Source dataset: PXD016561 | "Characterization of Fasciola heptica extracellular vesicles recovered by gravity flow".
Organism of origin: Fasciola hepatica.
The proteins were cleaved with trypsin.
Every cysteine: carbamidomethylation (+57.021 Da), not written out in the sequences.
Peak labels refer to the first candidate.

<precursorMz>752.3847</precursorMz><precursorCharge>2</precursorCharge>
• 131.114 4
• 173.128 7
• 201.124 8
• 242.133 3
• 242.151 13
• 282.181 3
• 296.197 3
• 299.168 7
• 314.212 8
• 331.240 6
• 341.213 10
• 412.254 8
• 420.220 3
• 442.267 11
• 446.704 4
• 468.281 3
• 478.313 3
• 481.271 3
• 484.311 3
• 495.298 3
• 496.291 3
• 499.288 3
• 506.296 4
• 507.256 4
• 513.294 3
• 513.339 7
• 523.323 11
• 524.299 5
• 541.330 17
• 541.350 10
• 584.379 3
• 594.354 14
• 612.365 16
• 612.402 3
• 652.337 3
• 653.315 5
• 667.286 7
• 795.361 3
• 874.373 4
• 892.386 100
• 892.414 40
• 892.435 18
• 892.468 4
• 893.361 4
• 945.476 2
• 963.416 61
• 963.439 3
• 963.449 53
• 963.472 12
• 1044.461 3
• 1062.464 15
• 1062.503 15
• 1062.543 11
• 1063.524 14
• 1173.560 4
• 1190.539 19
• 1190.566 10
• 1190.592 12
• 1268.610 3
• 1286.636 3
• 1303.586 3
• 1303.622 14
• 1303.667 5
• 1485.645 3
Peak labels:
mz,ion
420.220,y4
507.256,y5 +S
667.286,y6 +C
892.386,y8 +PQ
446.704,y8++
963.439,y9 +A
1062.503,y10 +V
1190.566,y11 +Q
1303.622,y12 +I
652.337,y12++
201.124,b2 +TV
314.212,b3 +I
442.267,b4 +Q
541.330,b5 +V
612.365,b6 +A
874.373,y8-H2O
1286.636,y12-NH3
296.197,b3-H2O
523.323,b5-H2O
524.299,b5-NH3
594.354,b6-H2O
173.128,a2
513.339,a5
584.379,a6
242.151,int. IQ
412.254,int. IQVA
Sequence: TVIQVAPQCSGTSR 99%
Modified residues: only the fixed ones; Calculated monoisotopic mass: 1502.7511 Da; Precursor mass error: +2.5 ppm; Cleavages seen: 8 of 13; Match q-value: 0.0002; Neutral mass: 1502.755 Da